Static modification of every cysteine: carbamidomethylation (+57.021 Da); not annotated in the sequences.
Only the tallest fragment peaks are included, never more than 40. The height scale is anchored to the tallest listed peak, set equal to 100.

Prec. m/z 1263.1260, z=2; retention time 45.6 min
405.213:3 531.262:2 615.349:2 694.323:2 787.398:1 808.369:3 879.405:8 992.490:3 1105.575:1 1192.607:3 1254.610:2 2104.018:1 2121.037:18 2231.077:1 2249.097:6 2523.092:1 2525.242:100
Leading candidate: IYQPIGDNGDFISLIANYNQNR
Match probability: 0.99
Other candidates: nothing close
Mass error: +1.1 ppm
Matched intensity: 99%
Protein match: TonB-dependent receptor (CCNA_00210, A0A0H3C4Q2)
Residues: 233-254
Species: Caulobacter vibrioides
Observed mass: 2524.237 Da
Fragment assignments:
* 531.262 = y4
* 694.323 = y5
* 808.369 = y6
* 879.405 = y7
* 992.490 = y8
* 1105.575 = y9
* 1192.607 = y10
* 2121.037 = y19
* 2249.097 = y20
* 405.213 = b3
* 615.349 = b5
* 787.398 = b7
* 2104.018 = y19-NH3
* 2231.077 = y20-H2O
* 1254.610 = parent-NH3²⁺
* 2525.242 = parent

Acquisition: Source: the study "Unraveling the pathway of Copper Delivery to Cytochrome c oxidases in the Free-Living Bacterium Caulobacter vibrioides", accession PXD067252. Sample source (organism): Caulobacter vibrioides NA1000. The study examines how Caulobacter vibrioides delivers copper to its aa3-type and cbb3-type cytochrome c oxidases, including the roles of the FixI ATPase, the PccA chaperone, CtaG and the outer membrane receptor TccA. Label-free proteomics compared whole-cell proteomes of wild type and Cu-trafficking or oxidase mutants, and of cells grown aerobically or microaerobically in PYE medium. Recorded for this sample: strain: NA1000; material: whole cells. The proteins underwent trypsin digestion. MS used: timsTOF Pro.